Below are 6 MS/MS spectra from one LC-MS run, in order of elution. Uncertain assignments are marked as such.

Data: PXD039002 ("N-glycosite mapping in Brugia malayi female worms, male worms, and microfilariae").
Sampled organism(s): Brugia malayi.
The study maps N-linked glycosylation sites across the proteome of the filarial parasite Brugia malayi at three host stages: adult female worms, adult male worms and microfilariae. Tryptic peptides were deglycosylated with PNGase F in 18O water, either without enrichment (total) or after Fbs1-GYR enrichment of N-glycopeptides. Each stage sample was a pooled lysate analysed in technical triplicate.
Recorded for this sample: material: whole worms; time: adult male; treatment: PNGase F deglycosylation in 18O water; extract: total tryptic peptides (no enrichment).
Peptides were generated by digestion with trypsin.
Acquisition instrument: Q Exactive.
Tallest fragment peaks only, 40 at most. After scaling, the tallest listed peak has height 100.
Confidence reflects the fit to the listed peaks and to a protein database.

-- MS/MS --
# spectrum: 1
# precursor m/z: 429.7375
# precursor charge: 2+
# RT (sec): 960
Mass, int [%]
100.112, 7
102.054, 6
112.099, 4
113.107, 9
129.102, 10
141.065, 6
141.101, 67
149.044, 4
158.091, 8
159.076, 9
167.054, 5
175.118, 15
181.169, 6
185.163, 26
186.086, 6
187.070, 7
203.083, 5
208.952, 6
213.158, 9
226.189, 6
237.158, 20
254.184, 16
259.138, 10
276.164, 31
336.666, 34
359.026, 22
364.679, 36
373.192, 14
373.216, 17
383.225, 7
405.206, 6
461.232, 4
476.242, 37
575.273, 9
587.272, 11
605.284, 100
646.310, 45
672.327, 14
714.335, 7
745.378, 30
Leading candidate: LVANAGDAK (0.75)
Peak assignments: y7 (646.31) | y8-NH3++ (364.68) | y8 (745.38) | a2 (185.16) | y8++ (373.19) | y1-H2O (129.10) | b2 (213.16) | y6 (575.27) | y5 (461.23)

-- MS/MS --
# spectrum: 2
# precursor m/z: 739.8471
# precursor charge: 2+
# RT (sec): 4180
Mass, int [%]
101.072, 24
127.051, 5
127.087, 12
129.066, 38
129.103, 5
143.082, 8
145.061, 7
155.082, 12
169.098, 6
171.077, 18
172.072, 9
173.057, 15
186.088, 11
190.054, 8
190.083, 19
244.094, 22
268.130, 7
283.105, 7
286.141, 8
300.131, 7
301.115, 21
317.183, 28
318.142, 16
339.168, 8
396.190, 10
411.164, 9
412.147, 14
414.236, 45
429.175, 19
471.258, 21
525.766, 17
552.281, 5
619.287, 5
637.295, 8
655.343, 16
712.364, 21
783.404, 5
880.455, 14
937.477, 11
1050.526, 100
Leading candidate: unknown

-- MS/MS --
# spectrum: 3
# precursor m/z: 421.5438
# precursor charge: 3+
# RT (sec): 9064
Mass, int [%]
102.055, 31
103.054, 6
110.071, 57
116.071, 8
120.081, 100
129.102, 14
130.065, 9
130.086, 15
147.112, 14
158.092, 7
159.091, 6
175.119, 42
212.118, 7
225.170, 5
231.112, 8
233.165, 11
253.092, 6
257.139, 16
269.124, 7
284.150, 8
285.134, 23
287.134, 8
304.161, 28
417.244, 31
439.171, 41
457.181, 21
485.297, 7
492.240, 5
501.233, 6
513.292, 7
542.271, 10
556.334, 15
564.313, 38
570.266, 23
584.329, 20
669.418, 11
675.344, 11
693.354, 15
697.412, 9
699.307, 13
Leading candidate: unknown

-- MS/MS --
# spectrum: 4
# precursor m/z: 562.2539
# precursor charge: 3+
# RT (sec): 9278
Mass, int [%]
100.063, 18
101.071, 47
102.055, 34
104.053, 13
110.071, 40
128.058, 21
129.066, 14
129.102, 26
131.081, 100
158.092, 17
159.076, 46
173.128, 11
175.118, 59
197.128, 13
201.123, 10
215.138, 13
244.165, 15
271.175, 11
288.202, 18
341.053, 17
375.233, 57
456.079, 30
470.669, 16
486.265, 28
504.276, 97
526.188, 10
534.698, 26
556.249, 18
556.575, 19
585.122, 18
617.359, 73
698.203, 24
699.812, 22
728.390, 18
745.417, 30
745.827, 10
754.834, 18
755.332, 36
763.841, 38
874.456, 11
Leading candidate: unassigned

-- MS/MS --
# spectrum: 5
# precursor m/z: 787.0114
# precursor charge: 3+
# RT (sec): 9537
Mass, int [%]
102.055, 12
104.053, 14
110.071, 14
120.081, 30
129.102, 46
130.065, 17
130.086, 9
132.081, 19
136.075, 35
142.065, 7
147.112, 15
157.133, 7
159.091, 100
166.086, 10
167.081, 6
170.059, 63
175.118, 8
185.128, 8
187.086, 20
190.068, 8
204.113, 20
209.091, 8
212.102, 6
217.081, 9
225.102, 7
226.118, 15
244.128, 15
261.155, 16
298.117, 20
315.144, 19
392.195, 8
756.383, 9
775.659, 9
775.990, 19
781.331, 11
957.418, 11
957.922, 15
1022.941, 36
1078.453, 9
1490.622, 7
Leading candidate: WQMTDEELDRELEEYMNK (0.90)
Modifications: none
Peak assignments: imm. W (159.09) | y1-H2O (129.10) | y16++ (1022.94) | imm. Y (136.08) | b2-NH3 (298.12) | b2 (315.14) | y2 (261.16) | y15++ M+1 (957.92) | y2-NH3 (244.13) | y1 (147.11) | imm. M (104.05) | imm. E (102.06) | y15++ (957.42) | parent-NH3+++ (781.33) | y17-NH3++ (1078.45) | TD internal (217.08) | y1-NH3 (130.09) | y3 (392.20)

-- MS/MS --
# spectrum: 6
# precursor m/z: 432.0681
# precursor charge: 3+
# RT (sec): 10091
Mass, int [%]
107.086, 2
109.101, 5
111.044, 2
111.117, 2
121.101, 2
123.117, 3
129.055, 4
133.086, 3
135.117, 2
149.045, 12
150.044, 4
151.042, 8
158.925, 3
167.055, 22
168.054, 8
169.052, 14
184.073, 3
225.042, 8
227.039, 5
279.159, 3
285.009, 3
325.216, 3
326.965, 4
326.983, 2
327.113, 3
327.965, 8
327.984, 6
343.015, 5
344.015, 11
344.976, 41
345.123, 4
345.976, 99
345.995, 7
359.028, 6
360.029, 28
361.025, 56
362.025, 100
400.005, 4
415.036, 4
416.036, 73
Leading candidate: no reliable match